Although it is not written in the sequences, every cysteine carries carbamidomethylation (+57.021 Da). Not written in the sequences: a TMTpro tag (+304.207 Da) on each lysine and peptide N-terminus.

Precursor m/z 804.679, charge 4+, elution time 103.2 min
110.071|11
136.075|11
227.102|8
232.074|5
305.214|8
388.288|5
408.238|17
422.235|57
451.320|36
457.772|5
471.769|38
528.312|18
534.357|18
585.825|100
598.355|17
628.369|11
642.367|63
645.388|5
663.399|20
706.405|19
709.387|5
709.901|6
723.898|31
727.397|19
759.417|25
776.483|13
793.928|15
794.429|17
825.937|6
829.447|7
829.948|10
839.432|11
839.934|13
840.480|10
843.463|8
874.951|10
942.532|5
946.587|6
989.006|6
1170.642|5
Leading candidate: AATTGHVIDIYACALDQTGLLEM(ox)K
Estimated confidence: 0.99
Other contenders: none close
Matched intensity: 84% | Protein's organism: Homo sapiens | Measured neutral mass: 3214.687 Da | Residues the ladder does not order: A1-G5, L15-D16, Q17-L20
Peak labels: 110.071 -> immonium H; 136.075 -> immonium Y; 232.074 -> int AC; 305.214 -> intact tag; 422.235 -> b6 2+; 451.320 -> y1; 471.769 -> b7 2+; 528.312 -> b8 2+; 534.357 -> y2-CH4SO; 585.825 -> b9 2+; 598.355 -> y2; 642.367 -> b10 2+; 663.399 -> y3-CH4SO; 706.405 -> b5; 709.387 -> y3-H2O; 723.898 -> b11 2+; 727.397 -> y3; 759.417 -> b12 2+; 776.483 -> y4-CH4SO; 839.432 -> b13 2+; 839.934 -> b13 2+ 13C; 840.480 -> y4; 843.463 -> b6; 874.951 -> b14 2+; 942.532 -> b7; 946.587 -> y6-CH4SO; 989.006 -> b16 2+; 1170.642 -> b9

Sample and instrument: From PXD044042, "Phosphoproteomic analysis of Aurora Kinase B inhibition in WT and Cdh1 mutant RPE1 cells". Organism of origin: Homo sapiens. Recorded for this sample: strain: RPE1; material: cells; tmt mix: wild type and Cdh1 mutant, barasertib and untreated. The sample was digested using trypsin. Acquired on Orbitrap Eclipse with HCD.